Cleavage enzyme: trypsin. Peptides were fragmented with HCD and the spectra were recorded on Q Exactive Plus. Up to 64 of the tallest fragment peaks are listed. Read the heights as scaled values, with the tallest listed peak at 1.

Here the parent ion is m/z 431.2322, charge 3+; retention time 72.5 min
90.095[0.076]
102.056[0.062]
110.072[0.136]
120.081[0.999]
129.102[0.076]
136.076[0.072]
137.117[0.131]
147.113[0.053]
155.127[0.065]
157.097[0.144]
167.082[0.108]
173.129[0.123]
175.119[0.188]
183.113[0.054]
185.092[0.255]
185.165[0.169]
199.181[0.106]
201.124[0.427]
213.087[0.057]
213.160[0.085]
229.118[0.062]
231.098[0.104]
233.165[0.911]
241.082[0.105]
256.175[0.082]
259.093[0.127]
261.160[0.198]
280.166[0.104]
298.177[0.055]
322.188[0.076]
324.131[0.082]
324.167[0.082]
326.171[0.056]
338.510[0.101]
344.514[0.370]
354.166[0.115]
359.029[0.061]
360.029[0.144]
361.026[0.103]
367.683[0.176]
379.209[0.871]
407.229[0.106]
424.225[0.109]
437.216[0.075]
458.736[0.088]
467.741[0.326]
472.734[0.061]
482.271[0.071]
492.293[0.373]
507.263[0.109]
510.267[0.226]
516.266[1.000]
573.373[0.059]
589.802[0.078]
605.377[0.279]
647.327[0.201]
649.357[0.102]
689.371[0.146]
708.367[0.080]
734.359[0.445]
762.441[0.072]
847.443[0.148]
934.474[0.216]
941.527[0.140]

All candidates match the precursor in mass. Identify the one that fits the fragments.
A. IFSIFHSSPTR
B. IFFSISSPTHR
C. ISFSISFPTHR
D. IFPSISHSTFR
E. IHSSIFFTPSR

D: IFPSISHSTFR. Matched b and y ions: 4 for A, 4 for B, 3 for C, 14 for D and 2 for E.

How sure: near certain
Labelled peaks: 110.072 immonium H | 120.081 immonium F | 157.097 int. PS-CO | 167.082 int. PS-H2O | 173.129 int. SI-CO | 175.119 y1 | 183.113 int. SI-H2O | 185.092 int. PS | 201.124 int. SI | 233.165 a2 | 261.160 b2 | 280.166 int. PSI-H2O | 298.177 int. PSI | 322.188 y2 | 324.167 y5++ | 344.514 y9+++ | 367.683 y6++ | 424.225 y7++ | 458.736 y8-H2O++ | 467.741 y8++ | 507.263 y9-H2O++ | 510.267 y4 | 516.266 y9++ | 589.802 y10++ | 647.327 y5 | 734.359 y6 | 847.443 y7 | 934.474 y8